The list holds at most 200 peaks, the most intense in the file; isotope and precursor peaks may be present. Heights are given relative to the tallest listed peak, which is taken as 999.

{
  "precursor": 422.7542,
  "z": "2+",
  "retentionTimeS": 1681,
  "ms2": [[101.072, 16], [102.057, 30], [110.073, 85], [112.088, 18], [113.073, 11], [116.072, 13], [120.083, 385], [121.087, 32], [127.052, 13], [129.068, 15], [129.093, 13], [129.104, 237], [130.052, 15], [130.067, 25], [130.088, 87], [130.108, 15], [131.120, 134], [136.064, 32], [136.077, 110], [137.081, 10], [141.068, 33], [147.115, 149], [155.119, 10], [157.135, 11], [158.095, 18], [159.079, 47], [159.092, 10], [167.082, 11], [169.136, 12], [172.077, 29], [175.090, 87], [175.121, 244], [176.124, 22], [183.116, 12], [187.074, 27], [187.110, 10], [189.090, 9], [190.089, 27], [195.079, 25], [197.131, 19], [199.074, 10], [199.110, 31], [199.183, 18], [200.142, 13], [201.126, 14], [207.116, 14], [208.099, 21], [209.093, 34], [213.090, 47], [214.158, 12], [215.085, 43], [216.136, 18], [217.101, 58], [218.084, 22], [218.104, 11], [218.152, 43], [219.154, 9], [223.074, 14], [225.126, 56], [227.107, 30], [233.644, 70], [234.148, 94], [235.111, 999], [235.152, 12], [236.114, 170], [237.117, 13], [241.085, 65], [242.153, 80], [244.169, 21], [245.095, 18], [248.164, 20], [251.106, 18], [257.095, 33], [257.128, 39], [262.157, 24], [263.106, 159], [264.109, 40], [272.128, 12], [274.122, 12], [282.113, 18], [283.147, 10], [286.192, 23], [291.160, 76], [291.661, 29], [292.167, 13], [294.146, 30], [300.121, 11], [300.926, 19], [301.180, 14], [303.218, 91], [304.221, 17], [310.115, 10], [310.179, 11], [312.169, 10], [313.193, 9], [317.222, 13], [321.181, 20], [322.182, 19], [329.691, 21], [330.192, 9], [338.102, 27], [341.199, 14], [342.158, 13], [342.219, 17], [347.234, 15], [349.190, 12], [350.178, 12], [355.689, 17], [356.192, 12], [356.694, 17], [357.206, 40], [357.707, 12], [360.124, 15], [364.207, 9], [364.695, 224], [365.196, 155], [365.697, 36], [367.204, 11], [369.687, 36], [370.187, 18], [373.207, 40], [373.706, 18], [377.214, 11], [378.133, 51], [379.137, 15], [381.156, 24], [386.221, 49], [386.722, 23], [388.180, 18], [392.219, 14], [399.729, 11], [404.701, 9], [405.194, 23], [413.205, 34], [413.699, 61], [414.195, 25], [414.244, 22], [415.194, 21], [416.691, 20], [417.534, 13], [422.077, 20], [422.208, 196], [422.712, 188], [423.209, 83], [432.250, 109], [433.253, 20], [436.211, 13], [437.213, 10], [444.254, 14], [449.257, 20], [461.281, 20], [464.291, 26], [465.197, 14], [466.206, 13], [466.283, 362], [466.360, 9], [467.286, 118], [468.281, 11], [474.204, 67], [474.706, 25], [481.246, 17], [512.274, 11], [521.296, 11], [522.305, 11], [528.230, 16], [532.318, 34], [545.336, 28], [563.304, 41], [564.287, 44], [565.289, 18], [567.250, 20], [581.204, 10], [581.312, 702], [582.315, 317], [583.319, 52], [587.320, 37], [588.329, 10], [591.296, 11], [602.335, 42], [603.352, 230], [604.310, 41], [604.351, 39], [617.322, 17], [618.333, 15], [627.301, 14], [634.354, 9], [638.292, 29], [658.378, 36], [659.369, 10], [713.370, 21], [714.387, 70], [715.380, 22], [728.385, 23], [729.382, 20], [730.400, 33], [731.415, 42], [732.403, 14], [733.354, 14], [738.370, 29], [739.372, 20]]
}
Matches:
1. LQAANISK, probable, 90%
Backbone bonds with an ion: 7 of 7
Precursor neutral mass: 843.494 Da
Termini: one end was not made by the enzyme
Residues the ladder does not order: none
Peak annotations:
m/z 101.072: Imm-Q
m/z 129.104: y1-H2O+
m/z 130.088: y1-NH3+
m/z 147.115: y1+
m/z 214.158: a2+
m/z 216.136: y2-H2O+
m/z 225.126: b2-NH3+
m/z 234.148: y2+
m/z 235.152: y2+ M+1
m/z 242.153: b2+
m/z 313.193: b3+
m/z 347.234: y3+
m/z 357.206: y7-H2O++
m/z 357.707: y7-H2O++ M+1
m/z 367.204: b4-NH3+
m/z 414.244: precursor-NH3++
m/z 444.254: y4-NH3+
m/z 461.281: y4+
m/z 481.246: b5-NH3+
m/z 532.318: y5+
m/z 603.352: y6+
m/z 604.351: y6+ M+1
m/z 714.387: y7-NH3+
m/z 731.415: y7+

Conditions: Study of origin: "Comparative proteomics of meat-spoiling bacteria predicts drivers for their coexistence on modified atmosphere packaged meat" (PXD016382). Sample conditions: material: bacterial cells; medium: meat simulation medium; time: exponential growth phase. Protein cleavage by trypsin. Fragmentation by HCD; spectra measured on Q Exactive HF-X.